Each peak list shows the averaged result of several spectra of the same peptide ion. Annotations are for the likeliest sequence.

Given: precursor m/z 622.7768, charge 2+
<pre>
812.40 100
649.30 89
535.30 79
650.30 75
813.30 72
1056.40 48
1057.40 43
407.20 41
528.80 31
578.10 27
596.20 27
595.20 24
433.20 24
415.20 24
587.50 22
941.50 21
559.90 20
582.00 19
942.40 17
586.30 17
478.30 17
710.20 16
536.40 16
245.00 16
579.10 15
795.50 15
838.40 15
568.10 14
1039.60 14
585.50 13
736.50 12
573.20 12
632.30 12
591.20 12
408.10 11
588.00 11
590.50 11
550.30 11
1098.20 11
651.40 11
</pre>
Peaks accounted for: 407.20: y3, 478.30: y4, 535.30: y5, 649.30: y6, 812.40: y7, 941.50: y8, 1056.40: y9, 528.80: y9++, 433.20: b4, 596.20: b5, 710.20: b6, 838.40: b8, 632.30: y6-NH3, 415.20: b4-H2O, 408.10: y3 isotope, 536.40: y5 isotope
Suggested sequence: STDEYNGAM(+15.99)LK
Confidence: almost certain
Chemical formula: C51H81N13O21S
Intensity explained: 53%
Cleavages seen: 7 of 10
Source protein: 26S proteasome regulatory subunit 6A (tbp1, O14126)
Protein positions: 386-396
Order taken from the database: S1-T2, M9-K11

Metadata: The sample derives from Schizosaccharomyces pombe. Note that fragmentation was by CID. Low-resolution MS/MS; allow 0.5 m/z on fragment masses.